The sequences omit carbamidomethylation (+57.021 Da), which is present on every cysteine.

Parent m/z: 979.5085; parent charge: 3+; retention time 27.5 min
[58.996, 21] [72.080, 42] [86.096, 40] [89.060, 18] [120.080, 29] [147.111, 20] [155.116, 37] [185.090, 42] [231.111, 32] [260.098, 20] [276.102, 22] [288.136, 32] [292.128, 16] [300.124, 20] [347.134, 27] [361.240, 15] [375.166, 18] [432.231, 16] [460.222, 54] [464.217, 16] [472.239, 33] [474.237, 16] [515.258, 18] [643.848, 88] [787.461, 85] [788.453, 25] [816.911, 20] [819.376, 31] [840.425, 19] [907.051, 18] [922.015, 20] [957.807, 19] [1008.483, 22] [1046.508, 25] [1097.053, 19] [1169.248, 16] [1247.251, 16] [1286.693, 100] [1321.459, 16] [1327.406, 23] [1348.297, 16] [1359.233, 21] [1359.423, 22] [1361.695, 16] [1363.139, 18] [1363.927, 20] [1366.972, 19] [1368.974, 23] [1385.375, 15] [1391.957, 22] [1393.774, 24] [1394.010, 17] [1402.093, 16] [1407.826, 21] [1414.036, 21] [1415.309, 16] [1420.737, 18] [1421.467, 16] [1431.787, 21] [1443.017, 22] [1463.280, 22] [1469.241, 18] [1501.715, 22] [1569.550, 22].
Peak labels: y12 1286.693, y12²⁺ 643.848, y7 787.461, b5 460.222, immonium V 72.080, immonium L/I 86.096, b8 819.376, immonium F 120.080, b4 347.134, b10 1046.508, b3 276.102, y1 147.111, internal-SGF 292.128, a5 432.231, y3 361.240
Putative peptide: SGMALMEVNLLSGFTVPSDSLPLSETLK
Confidence: 0.90
Formula: C129H214N30O43S2; Monoisotopic mass: 2935.4922 Da; Mass error: +3.9 ppm; Matched intensity: 37%; Backbone bonds with an ion: 9 of 27

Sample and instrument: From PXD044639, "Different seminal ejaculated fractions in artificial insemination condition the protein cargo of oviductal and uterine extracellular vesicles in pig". The biological material was derived from Sus scrofa domesticus. Protease for the digest: trypsin. Fragmented by CID.